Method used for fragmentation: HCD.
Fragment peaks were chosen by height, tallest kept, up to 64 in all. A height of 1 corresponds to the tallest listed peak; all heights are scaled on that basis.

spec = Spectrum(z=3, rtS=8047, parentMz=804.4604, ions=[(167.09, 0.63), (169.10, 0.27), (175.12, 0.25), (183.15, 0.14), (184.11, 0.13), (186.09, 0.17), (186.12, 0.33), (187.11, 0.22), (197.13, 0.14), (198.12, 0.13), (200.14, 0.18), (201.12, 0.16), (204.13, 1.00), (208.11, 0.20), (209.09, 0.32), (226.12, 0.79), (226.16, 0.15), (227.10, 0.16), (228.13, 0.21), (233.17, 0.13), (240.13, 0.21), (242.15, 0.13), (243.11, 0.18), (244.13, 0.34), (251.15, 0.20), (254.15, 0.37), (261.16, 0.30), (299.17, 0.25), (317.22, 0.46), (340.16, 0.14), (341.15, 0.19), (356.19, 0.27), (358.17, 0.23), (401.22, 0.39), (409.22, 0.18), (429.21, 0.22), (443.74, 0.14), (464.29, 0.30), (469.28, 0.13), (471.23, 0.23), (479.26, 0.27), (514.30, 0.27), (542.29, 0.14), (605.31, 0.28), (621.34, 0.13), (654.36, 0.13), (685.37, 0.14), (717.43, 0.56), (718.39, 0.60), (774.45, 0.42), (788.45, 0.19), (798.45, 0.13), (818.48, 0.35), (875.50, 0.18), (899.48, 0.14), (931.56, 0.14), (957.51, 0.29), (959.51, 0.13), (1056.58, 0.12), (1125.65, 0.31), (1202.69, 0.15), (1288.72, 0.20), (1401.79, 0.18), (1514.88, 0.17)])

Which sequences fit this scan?
1) DKNALQNIILYHLTPGVFIGKG 98%

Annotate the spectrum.
y2+: 204.13
b2-H2O+: 226.12
y8+: 774.45
internal PGVF: 401.22
internal PGV: 254.15
b2+: 244.13
y2-H2O+: 186.12
y11+: 1125.65
y3+: 261.16
a5+: 514.30
internal LQN: 356.19
internal NAL: 299.17
b3+: 358.17
y2-NH3+: 187.11
b4+: 429.21
y12+: 1288.72
b3-NH3+: 341.15
y9+: 875.50
y13+: 1401.79
y14+: 1514.88
b2-NH3+: 227.10
b3-H2O+: 340.16
b5+: 542.29
precursor-H2O+++: 798.45
internal LQNI: 469.28

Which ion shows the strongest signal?
Ion: y2+. m/z: 204.13. Corresponds to the last 2 residues (KG), charge 1+.